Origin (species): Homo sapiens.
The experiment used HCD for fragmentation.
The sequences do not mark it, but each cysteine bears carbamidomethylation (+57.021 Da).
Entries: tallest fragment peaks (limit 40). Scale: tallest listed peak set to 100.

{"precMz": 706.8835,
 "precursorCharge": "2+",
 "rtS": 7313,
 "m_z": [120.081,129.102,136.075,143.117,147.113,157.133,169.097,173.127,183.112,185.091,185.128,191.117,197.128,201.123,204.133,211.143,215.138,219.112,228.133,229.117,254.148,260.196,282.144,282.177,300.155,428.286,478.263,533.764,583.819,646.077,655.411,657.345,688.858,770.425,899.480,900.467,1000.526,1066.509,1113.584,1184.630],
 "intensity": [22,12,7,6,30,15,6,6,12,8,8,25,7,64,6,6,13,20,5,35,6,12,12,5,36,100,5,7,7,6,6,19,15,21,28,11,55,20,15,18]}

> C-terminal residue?
Lysine [K].

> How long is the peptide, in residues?
Residue count: 13.

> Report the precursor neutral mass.
Neutral mass: 1411.752 Da; formula: (m/z − 1.00728) × 2.

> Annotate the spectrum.
m/z 129.102: y1-H2O
m/z 147.113: y1
m/z 157.133: internal AL-CO
m/z 169.097: internal PA
m/z 185.128: internal AL
m/z 197.128: internal VP
m/z 201.123: a2
m/z 215.138: internal LT
m/z 228.133: internal QV
m/z 229.117: b2
m/z 260.196: y2
m/z 282.144: b3-H2O
m/z 300.155: b3
m/z 428.286: y4
m/z 583.819: y11-H2O++
m/z 655.411: y6
m/z 899.480: y8
m/z 1000.526: y9

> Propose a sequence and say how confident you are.
1) EVALTEDQVPALK: 99%

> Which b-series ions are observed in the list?
b2 and b3.

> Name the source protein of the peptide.
Microtubule-associated protein 4 (MAP4, P27816), residues 541 to 553.

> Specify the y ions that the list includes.
y1, y2, y4, y6, y8 and y9.

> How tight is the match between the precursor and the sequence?
Theoretical m/z 706.8852; mass error -2.4 ppm.